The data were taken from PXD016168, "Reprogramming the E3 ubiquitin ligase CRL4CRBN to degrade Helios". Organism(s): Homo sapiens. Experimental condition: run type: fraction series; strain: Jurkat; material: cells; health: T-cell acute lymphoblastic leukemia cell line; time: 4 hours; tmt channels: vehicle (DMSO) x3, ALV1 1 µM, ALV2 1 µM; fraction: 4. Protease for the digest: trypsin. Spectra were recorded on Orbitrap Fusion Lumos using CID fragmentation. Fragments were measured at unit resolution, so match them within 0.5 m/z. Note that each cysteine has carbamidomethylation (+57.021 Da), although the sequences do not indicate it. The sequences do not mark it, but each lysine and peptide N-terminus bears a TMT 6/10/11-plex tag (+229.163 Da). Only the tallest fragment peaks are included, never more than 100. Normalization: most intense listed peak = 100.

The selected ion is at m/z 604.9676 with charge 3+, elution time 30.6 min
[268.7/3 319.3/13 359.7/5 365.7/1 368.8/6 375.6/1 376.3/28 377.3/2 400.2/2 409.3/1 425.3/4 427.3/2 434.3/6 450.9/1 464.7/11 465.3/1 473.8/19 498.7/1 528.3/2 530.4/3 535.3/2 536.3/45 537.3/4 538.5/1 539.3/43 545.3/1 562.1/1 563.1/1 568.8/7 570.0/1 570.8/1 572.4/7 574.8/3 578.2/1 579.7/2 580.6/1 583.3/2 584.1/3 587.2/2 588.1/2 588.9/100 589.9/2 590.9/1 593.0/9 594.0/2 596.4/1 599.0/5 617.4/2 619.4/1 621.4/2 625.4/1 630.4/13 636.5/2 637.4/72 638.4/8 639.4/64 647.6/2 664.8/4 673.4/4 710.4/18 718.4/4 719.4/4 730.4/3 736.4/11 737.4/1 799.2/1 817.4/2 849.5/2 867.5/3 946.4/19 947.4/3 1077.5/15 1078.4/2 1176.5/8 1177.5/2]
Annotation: 268.7: y2^2 | 319.3: y3^2 | 368.8: y4^2 | 376.3: y1 | 377.3: y1 13C | 400.2: b6-H2O^2 | 434.3: y5^2 | 464.7: b7-H2O^2 | 473.8: b7^2 | 530.4: b8-H2O^2 | 536.3: y2 | 537.3: y2 13C | 539.3: b8^2 | 579.7: b9-H2O^2 | 588.9: b9^2 | 630.4: b10-H2O^2 | 637.4: y3 | 638.4: y3 13C | 639.4: b10^2 | 673.4: b4 | 710.4: b11-H2O^2 | 718.4: y4-H2O | 730.4: b5 | 736.4: y4 | 737.4: y4 13C | 817.4: b6 | 867.5: y5 | 946.4: b7 | 947.4: b7 13C | 1077.5: b8 | 1078.4: b8 13C | 1176.5: b9 | 1177.5: b9 13C
Top candidate: EDAQGSEMVTCK, 0.99
Elemental formula: C68[13C]8H127N17[15N]2O27S2
Error: +0.6 ppm
Share of listed intensity explained: 85%
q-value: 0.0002
From protein: Gigaxonin (GAN, Q9H2C0)
Location: 480-491
Taxon: Homo sapiens
Measured neutral mass: 1811.881 Da